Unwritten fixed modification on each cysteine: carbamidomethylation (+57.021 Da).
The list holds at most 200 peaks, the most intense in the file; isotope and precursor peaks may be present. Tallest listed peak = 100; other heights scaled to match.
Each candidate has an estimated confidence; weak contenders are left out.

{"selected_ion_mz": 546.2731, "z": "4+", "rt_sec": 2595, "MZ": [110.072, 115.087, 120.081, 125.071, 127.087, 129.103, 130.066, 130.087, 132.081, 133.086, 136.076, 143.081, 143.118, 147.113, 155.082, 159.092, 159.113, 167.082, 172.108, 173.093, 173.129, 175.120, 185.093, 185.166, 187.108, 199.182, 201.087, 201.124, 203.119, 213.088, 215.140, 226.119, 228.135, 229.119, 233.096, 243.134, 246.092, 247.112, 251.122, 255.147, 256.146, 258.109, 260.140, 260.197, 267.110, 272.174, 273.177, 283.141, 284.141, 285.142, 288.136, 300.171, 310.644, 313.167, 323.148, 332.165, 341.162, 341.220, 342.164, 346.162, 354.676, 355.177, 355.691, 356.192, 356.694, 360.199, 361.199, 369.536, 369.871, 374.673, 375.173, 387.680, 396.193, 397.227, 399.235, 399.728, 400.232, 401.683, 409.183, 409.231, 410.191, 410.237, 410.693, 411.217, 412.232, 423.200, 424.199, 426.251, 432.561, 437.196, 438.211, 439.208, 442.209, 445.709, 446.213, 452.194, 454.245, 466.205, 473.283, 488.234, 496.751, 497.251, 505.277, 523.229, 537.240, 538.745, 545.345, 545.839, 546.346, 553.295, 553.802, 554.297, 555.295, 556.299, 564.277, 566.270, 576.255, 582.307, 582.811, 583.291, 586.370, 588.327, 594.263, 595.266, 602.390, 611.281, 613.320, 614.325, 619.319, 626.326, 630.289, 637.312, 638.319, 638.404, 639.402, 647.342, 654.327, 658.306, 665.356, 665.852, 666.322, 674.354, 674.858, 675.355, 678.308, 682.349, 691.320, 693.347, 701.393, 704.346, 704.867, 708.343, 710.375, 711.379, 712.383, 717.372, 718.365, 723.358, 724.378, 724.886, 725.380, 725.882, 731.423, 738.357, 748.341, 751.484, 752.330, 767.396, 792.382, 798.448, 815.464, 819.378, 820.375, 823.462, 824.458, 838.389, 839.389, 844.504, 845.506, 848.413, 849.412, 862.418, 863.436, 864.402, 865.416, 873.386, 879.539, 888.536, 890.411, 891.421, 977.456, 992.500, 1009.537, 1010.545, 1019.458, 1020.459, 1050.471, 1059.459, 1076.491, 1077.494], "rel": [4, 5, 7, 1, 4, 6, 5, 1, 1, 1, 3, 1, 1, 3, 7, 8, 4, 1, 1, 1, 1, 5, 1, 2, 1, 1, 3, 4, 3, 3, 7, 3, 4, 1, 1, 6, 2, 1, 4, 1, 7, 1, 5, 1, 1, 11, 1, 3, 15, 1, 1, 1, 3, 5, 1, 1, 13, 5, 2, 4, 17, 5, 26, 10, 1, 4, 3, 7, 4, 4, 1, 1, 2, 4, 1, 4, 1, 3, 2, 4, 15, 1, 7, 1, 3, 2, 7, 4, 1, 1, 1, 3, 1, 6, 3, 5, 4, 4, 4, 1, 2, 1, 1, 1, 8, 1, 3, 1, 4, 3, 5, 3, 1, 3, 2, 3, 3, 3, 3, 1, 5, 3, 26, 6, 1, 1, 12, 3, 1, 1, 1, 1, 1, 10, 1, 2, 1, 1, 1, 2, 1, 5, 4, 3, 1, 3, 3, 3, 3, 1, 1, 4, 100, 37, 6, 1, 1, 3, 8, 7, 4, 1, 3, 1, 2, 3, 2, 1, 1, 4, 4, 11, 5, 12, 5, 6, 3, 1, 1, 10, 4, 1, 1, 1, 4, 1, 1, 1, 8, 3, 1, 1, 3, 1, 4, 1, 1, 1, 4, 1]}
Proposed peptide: AAEHGAGPQAEGPWLPGFHPR
Estimated confidence: firm
Could also be: none in contention
PTMs: none
Chemical formula: C99H140N30O27
Calculated monoisotopic mass: 2181.0504 Da
Backbone bonds with an ion: 19 of 20
Protein's organism: Homo sapiens
Neutral mass: 2181.063 Da
Fragment ions:
y1: 175.12
y2: 272.17
y3: 409.23
y4: 556.30
y5: 613.32
y6: 710.38
y6 2+: 355.69
y7: 823.46
y7 2+: 412.23
y8: 1009.54
y8 2+: 505.28
y9 2+: 553.80
y9 3+: 369.54
y10 2+: 582.31
y12 2+: 682.35
y20 3+: 704.35
b2: 143.08
b4: 409.18
b5: 466.21
b6: 537.24
b7: 594.26
b8: 691.32
b8 2+: 346.16
b9: 819.38
b9 2+: 410.19
b10: 890.41
b10 2+: 445.71
b11: 1019.46
b12: 1076.49
b12 2+: 538.75
y2-NH3: 255.15
y6-NH3: 693.35
y8-NH3: 992.50
y11-NH3 2+: 638.32
b2-H2O: 125.07
b7-H2O: 576.26
b9-NH3 2+: 401.68
b10-NH3: 873.39
b10-NH3 2+: 437.20
b12-NH3: 1059.46
a2: 115.09
a5: 438.21
a7: 566.27
a10: 862.42
internal-GP-CO: 127.09
internal-GP: 155.08
internal-AE-CO: 173.09
internal-AE: 201.09
internal-PQ: 226.12
internal-PW-CO: 256.15
internal-AEG: 258.11
internal-EH: 267.11
internal-GPQ: 283.14
internal-PW: 284.14
internal-WL: 300.17
internal-HGAG: 323.15
internal-GPW: 341.16
internal-PWL: 397.23
internal-PGFH: 439.21
internal-GPWL: 454.25
imm H: 110.07
imm F: 120.08
imm W: 159.09
y2 13C: 273.18
internal-PW 13C: 285.14
internal-GPW 13C: 342.16
y6 2+ 13C: 356.19
y6 2+ 13C2: 356.69
y9 3+ 13C: 369.87
y3 13C: 410.24
b9 2+ 13C: 410.69
b10 2+ 13C: 446.21
y10 2+ 13C: 582.81
b7 13C: 595.27
y5 13C: 614.33
y6 13C: 711.38
y6 13C2: 712.38
b9 13C: 820.38
y7 13C: 824.46
b10 13C: 891.42
y8 13C: 1010.55
b11 13C: 1020.46
b12 13C: 1077.49

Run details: Source species: Homo sapiens. Fragmentation was done with HCD.